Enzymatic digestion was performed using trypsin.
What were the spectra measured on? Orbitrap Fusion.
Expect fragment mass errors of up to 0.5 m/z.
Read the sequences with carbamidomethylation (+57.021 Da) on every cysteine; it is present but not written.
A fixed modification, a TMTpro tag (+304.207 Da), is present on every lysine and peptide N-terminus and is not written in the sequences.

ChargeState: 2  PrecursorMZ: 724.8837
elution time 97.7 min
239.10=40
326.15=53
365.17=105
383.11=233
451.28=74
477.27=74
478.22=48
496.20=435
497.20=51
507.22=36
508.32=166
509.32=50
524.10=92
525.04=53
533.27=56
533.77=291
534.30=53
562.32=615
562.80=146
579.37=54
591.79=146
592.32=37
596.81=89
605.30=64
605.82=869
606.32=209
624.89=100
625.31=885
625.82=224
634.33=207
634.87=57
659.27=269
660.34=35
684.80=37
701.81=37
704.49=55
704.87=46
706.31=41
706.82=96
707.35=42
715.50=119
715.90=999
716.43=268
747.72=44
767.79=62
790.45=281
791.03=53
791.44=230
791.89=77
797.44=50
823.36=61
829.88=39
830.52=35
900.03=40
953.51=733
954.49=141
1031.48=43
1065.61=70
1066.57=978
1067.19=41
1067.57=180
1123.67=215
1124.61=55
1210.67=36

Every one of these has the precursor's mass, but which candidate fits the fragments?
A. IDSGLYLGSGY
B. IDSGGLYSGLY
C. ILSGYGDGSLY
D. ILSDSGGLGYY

Answer: A (IDSGLYLGSGY). Totals of matched b and y ions: 13 for A, 4 for B, 2 for C and 2 for D.

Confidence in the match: near certain, 99%
Fragment ions: 715.90 -> precursor-H2O(2+), 1066.57 -> b7, 953.51 -> b6, 496.20 -> y5, 790.45 -> b5, 659.27 -> y6, 383.11 -> y4, 1123.67 -> b8, 954.49 -> b6+i, 365.17 -> y4-H2O, 533.27 -> b2, 1124.61 -> b8+i, 326.15 -> y3, 497.20 -> y5+i, 1031.48 -> y10, 239.10 -> y2, 592.32 -> a3, 1210.67 -> b9